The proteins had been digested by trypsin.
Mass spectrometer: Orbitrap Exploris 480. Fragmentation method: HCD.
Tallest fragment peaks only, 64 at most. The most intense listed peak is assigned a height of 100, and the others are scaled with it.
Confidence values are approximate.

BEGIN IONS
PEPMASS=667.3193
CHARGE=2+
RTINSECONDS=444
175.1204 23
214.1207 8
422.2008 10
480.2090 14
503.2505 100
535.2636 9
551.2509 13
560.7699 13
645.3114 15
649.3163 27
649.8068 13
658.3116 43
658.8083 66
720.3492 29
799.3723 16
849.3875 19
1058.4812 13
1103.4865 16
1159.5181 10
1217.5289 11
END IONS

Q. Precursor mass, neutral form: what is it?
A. Subtract 1.00728 from the m/z and multiply the result by 2: 1332.624 Da.

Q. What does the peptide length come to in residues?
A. A total of 11 residues.

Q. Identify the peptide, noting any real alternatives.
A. VNDREANMQTR (99%)

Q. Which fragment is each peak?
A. 503.2505: y8^2+; 658.8083: p-NH3^2+; 658.3116: p-H2O^2+; 720.3492: y6; 649.3163: y5; 175.1204: y1; 849.3875: y7; 1103.4865: y9-NH3; 799.3723: b7; 560.7699: y9^2+; 1058.4812: b9; 1217.5289: y10-NH3; 1159.5181: b10; 535.2636: y4; 214.1207: b2